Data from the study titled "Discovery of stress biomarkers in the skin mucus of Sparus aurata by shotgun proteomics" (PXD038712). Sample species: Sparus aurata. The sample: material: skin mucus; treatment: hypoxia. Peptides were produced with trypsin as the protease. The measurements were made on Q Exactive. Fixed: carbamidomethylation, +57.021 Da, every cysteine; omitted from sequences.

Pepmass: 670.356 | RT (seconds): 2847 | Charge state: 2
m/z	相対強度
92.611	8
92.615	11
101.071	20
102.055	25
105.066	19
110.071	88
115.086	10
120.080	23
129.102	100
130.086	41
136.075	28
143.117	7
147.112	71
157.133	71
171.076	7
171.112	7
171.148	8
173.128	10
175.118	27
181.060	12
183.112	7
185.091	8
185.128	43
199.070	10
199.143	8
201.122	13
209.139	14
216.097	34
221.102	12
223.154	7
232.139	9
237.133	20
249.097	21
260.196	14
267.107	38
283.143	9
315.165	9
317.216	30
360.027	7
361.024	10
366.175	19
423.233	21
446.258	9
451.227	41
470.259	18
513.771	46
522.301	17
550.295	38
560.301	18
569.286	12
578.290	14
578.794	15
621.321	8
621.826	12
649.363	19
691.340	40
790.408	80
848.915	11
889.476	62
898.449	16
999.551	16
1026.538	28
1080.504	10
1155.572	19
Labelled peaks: 147.112 y1 +K | 260.196 y2 +L | 317.216 y3 +G | 446.258 y4 +E | 560.301 y5 +N | 691.340 y6 +M | 790.408 y7 +V | 889.476 y8 +V | 1026.538 y9 +H | 513.771 y9 2+ | 1155.572 y10 +E | 578.290 y10 2+ | 185.128 b2 +AI | 451.227 b4 +EH | 550.295 b5 +V | 649.363 b6 +V | 1080.504 b10 | 129.102 y1-H2O | 130.086 y1-NH3 | 569.286 y10-H2O 2+ | 157.133 a2 | 423.233 a4 | 522.301 a5 | 143.117 GL-CO internal | 171.112 GL internal | 171.148 VV-CO internal | 199.143 VV internal | 209.139 HV-CO internal | 237.133 HV internal | 249.097 EH-H2O internal | 267.107 EH internal | 366.175 EHV internal | 102.055 Imm-E | 110.071 Imm-H | 578.794 y10 2+ 13C
Top candidate: AIEHVVMNEGLK
Confidence: 99%
PTMs: none
Calculated monoisotopic mass: 1338.6966 Da
Share of listed intensity explained: 74%
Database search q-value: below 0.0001